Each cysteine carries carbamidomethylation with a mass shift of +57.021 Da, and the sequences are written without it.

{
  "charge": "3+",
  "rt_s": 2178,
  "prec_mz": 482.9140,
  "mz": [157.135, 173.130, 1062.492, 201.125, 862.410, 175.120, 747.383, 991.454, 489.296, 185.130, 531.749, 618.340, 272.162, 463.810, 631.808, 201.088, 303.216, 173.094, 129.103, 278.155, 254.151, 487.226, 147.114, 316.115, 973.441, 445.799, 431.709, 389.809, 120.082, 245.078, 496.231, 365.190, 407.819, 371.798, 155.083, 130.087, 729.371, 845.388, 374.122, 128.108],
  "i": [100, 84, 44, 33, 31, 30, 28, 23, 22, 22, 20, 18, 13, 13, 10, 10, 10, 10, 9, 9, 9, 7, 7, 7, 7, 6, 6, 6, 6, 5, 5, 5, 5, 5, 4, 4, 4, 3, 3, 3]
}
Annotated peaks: 157.135 is a2, 173.130 is int IS-CO, 1062.492 is y8, 201.125 is int IS, 862.410 is y6, 175.120 is y1, 747.383 is y5, 991.454 is y7, 489.296 is y3, 185.130 is b2, 531.749 is y8^2, 618.340 is y4, 272.162 is b3, 631.808 is y10^2, 201.088 is int AE, 303.216 is y2, 173.094 is int AE-CO, 254.151 is b3-H2O, 487.226 is y7-H2O^2, 316.115 is int AED, 973.441 is y7-H2O, 431.709 is y6^2, 245.078 is int ED, 496.231 is y7^2, 365.190 is y5-H2O^2, 729.371 is y5-H2O, 845.388 is y6-NH3, 374.122 is int EDE
Top candidate: AISIAEDEEWKR, 50%; or AISLAEDEEWKR, 50%

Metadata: Organism: Homo sapiens. The experiment used HCD for fragmentation.